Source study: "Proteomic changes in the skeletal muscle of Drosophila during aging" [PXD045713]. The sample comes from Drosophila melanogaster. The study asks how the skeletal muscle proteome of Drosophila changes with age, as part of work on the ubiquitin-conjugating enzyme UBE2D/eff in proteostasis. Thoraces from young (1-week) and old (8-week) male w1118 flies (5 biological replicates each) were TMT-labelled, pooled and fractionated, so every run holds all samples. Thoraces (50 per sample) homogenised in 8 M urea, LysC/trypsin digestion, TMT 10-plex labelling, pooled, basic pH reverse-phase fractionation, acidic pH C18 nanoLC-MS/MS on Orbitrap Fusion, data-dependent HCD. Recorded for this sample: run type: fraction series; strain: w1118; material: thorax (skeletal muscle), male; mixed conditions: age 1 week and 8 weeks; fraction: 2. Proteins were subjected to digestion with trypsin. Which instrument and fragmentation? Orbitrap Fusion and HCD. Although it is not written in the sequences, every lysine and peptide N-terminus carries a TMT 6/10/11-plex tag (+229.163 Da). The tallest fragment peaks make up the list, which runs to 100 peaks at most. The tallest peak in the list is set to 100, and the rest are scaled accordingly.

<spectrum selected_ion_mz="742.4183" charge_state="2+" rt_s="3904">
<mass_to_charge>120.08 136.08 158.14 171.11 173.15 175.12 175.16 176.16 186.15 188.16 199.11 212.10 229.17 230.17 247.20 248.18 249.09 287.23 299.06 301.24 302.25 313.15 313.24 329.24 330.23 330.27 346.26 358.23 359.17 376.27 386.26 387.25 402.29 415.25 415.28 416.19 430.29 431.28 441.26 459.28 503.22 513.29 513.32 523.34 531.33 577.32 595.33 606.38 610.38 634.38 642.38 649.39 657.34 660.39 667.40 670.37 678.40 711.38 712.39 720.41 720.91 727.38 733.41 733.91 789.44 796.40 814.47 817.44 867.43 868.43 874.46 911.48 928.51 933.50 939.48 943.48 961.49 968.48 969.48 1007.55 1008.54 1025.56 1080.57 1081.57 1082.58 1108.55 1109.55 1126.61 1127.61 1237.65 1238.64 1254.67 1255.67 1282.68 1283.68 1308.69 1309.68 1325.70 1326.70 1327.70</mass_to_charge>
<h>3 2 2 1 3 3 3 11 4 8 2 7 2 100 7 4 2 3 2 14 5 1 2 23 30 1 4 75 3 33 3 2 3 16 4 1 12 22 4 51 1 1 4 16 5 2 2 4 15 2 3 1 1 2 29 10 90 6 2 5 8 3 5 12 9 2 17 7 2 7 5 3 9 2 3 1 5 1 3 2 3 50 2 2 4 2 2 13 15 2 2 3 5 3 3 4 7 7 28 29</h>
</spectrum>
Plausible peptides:
  QTPNFGSFK | 99%
Chemical formula: C63[13C]8H108N14[15N]2O18
Intensity explained: 60%
Bonds covered: 8 of 8
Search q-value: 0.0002
Order not shown by the fragments: none
Fragment assignments:
* 120.08 = F immonium
* 171.11 = int(TP-28)
* 199.11 = int(TP)
* 212.10 = int(PN)
* 230.17 = cleaved tag
* 313.15 = int(TPN)
* 330.23 = a1
* 358.23 = b1
* 359.17 = int(PNF)
* 376.27 = y1
* 416.19 = int(PNFG)
* 431.28 = a2
* 441.26 = b2-18
* 459.28 = b2
* 503.22 = int(PNFGS)
* 513.29 = y7^2+
* 523.34 = y2
* 610.38 = y3
* 642.38 = a4
* 649.39 = y4-18
* 667.40 = y4
* 670.37 = b4
* 733.41 = prec-18^2+
* 733.91 = prec-17^2+
* 789.44 = a5
* 814.47 = y5
* 817.44 = b5
* 874.46 = b6
* 911.48 = y6-17
* 928.51 = y6
* 933.50 = a7
* 943.48 = b7-18
* 961.49 = b7
* 1007.55 = y7-18
* 1008.54 = y7-17
* 1025.56 = y7
* 1080.57 = a8
* 1081.57 = a8 13C
* 1108.55 = b8
* 1109.55 = b8 13C
* 1126.61 = y8
* 1127.61 = y8 13C